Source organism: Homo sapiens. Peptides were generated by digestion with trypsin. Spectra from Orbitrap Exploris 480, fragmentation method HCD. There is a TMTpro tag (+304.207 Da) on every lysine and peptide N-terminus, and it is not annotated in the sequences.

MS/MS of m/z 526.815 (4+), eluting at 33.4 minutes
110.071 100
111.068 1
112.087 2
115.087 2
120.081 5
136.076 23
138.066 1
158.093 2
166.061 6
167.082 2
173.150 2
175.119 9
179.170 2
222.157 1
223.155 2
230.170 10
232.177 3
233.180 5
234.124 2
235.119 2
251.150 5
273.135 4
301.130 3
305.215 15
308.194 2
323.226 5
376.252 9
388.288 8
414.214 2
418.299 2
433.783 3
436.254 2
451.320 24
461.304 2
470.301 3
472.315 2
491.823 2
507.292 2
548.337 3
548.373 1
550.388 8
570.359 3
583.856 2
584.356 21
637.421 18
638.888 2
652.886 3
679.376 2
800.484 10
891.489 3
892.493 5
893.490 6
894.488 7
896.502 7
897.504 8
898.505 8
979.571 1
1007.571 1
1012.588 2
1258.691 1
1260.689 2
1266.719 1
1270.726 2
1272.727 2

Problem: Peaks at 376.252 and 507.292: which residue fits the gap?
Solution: Gap of 131.040 observed, consistent with residue mass 131.040 for methionine (M).

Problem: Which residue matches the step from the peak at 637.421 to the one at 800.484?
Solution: The spacing of 163.063 matches tyrosine (Y), whose residue mass is 163.063.

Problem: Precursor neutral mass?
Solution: Computed: 2103.231 Da. Method: (m/z − 1.00728) × 4.

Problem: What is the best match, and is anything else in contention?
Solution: AMKDIHYSVK
Match confidence: near certain

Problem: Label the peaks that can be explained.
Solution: Imm-H = 110.071 | Imm-Y = 136.076 | internal IH-CO = 223.155 | internal IH = 251.150 | internal HY-CO = 273.135 | internal HY = 301.130 | tag ion = 305.215 | b1 = 376.252 | internal IHY = 414.214 | y1 = 451.320 | b3++ = 470.301 | b2 = 507.292 | internal KD = 548.337 | y2 = 550.388 | b5++ = 584.356 | y3 = 637.421 | b6++ = 652.886 | internal MKD = 679.376 | y4 = 800.484

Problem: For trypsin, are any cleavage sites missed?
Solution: Yes: after K3 (1 in all).

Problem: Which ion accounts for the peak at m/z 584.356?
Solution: The ion b5++ accounts for m/z 584.356: the first 5 residues (AMKDI), charge 2+.

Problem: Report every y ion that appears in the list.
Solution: y1, y2, y3 and y4.